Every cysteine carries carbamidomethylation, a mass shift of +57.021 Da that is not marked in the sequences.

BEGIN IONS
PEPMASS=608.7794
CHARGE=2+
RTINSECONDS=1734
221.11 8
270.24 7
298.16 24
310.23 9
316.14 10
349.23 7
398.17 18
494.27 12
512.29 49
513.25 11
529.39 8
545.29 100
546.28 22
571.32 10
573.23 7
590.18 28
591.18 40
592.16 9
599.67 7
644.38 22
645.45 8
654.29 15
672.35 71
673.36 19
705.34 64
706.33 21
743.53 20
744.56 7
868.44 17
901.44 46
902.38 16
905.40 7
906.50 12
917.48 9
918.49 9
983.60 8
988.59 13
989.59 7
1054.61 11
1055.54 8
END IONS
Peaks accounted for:
- y4, 349.23
- y6, 545.29
- y7, 705.34
- y9, 901.44
- b3, 316.14
- b5, 512.29
- b6, 672.35
- b8, 868.44
- b9, 983.60
- b10, 1054.61
- b3-18, 298.16
- b5-18, 494.27
- b6-18, 654.29
- a6, 644.38
- prec-18^2, 599.67
- b5+i, 513.25
- y6+i, 546.28
- b6+i, 673.36
- y7+i, 706.33
- y9+i, 902.38
- b10+i, 1055.54
Sequences that fit:
1. DSLPVCPVDASG 99%
Formula: C50H81N13O20S | Precursor error: +0.1 ppm | Matched intensity: 70% | Cleavages seen: 6 of 11 | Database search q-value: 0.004 | Protein: Isoleucine--tRNA ligase, cytoplasmic (IARS1, P41252) | Location: 345-356 | Measured neutral mass: 1215.544 Da

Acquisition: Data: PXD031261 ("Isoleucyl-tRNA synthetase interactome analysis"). The sample was prepared from Homo sapiens. The sample: strain: HEK293T; material: cells; extract: anti-Flag affinity purification eluate, in-gel tryptic digest. Proteolysis: trypsin. Instrument: Orbitrap Fusion Lumos, CID. Fragment m/z values are accurate only to about 0.5.